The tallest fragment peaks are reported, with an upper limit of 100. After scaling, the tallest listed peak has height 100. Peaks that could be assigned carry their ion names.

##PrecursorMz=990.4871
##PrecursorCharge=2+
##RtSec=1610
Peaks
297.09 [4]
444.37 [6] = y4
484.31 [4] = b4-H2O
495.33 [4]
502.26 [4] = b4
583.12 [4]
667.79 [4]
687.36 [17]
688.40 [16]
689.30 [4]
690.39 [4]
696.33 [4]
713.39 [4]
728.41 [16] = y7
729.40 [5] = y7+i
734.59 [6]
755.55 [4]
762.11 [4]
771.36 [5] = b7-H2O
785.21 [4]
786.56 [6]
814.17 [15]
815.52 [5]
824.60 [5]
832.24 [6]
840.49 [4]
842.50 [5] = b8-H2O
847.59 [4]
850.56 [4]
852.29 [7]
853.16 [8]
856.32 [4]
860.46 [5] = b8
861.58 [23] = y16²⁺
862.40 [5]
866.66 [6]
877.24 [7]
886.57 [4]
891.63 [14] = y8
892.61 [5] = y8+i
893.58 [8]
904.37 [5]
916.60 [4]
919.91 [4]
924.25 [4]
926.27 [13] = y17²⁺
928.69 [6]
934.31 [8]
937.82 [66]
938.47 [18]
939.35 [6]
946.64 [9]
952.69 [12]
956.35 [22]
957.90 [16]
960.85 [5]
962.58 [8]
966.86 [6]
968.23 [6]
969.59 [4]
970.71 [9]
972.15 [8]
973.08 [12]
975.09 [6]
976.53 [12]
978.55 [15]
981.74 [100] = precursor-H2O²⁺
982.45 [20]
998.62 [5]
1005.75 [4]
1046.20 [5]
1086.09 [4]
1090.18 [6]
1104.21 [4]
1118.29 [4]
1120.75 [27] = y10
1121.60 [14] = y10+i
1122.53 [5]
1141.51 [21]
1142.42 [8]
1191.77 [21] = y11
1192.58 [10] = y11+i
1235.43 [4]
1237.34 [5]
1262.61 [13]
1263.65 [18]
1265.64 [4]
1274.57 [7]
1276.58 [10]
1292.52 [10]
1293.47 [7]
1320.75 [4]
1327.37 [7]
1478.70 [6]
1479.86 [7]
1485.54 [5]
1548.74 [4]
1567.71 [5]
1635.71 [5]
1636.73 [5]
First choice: EEKDSEAAQTYANVVAVR
Probability: 99%
Other possibilities: none
Calculated monoisotopic mass: 1978.9596 Da; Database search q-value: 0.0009; Observed mass: 1978.960 Da; Residues whose order the peaks leave open: K3-D4, S5-A7, Q9-T10, A12-V14, V15-R18

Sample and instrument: Sample source (organism): Eubacterium limosum. The sample: strain: ATCC 8486; genome: CP019962.1; material: cells; treatment: gamma-butyrobetaine as growth substrate; dose: 50 mM; medium: defined anaerobic low salt medium. Proteins were subjected to digestion with trypsin. Recorded on Orbitrap Fusion. Fragment m/z values are accurate only to about 0.5.